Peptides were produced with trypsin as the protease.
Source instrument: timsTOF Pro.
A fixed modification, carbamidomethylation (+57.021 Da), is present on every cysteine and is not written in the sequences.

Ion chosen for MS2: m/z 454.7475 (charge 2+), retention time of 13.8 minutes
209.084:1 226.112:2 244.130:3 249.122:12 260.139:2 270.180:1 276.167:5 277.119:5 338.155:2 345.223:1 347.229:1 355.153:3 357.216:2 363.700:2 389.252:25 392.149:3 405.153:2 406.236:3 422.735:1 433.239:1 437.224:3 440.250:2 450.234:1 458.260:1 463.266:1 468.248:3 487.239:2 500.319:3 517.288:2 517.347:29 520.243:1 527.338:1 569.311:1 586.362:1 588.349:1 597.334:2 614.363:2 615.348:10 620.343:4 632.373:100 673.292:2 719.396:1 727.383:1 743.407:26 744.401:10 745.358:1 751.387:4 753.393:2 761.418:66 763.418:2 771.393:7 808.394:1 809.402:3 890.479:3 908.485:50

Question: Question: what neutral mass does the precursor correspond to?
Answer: It is 907.480 Da, since (m/z − 1.00728) × 2 gives that value.

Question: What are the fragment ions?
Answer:
* 244.130 = DK internal
* 249.122 = a2
* 276.167 = y2
* 277.119 = b2
* 357.216 = DKI internal
* 389.252 = y3
* 392.149 = b3
* 458.260 = DKIT internal
* 500.319 = y4-17
* 517.347 = y4
* 520.243 = b4
* 614.363 = y5-18
* 615.348 = y5-17
* 632.373 = y5
* 743.407 = y6-18
* 761.418 = y6
* 908.485 = precursor

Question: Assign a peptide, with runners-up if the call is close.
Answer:
* FEDKITR (very high)

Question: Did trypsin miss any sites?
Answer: 1 altogether: after K4.

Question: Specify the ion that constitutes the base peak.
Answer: m/z 632.373 = y5; the last 5 residues (DKITR), charge 1+.

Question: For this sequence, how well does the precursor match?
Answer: The calculated value is m/z 454.7454, and the resulting error is +4.5 ppm.

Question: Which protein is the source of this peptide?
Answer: Ribosomal subunit interface protein (SAMN05444388_101605, A0A1M5GXE8), residues 32 to 38 (shared; other genes: 1).